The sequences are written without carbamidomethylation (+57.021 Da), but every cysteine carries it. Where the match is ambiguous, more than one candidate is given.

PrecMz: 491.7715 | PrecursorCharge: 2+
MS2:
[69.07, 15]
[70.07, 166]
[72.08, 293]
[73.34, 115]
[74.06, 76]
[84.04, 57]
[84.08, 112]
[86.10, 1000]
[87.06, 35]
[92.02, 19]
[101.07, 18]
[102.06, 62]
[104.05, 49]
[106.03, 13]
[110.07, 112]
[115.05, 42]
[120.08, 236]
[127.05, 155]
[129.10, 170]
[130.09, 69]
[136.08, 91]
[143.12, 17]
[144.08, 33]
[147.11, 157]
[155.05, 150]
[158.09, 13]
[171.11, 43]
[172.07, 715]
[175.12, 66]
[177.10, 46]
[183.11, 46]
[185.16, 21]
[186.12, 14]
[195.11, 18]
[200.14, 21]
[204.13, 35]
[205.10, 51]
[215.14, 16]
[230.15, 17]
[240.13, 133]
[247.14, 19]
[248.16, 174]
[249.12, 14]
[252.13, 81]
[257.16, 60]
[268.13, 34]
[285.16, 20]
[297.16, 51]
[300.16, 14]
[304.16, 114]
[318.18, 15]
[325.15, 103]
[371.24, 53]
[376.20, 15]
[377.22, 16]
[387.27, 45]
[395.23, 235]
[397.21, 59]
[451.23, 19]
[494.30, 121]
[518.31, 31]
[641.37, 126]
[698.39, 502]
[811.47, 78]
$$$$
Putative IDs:
- GNIGFVFTK (confident)
Modified residues: none
Mass error: +0.1 ppm
Cleavages seen: 7 of 8
Measured neutral mass: 981.528 Da
Residues whose order the peaks leave open: G1-N2
Peak annotations: y1 = 147.11; y2 = 248.16; y3 = 395.23; y4 = 494.30; y5 = 641.37; y6 = 698.39; y7 = 811.47; b2 = 172.07; b3 = 285.16; y1-H2O = 129.10; y1-NH3 = 130.09; y2-H2O = 230.15; y3-H2O = 377.22; b2-NH3 = 155.05; b3-NH3 = 268.13; b4-NH3 = 325.15; a2 = 144.08; a3 = 257.16; IG-CO internal = 143.12; IG internal = 171.11; GF-CO internal = 177.10; GF internal = 205.10; FV internal = 247.14; FT internal = 249.12; GFV internal = 304.16; IGF internal = 318.18; GFVF internal = 451.23; imm V = 72.08; imm T = 74.06; imm K-NH3 = 84.08; imm L/I = 86.10; imm N = 87.06; imm F = 120.08

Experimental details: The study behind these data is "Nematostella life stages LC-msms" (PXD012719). Sampled organism(s): Nematostella vectensis. The protein sample was treated with trypsin for digestion. Spectra were acquired on Q Exactive. Fragments with a clear isotope pattern were recalculated as singly charged ions.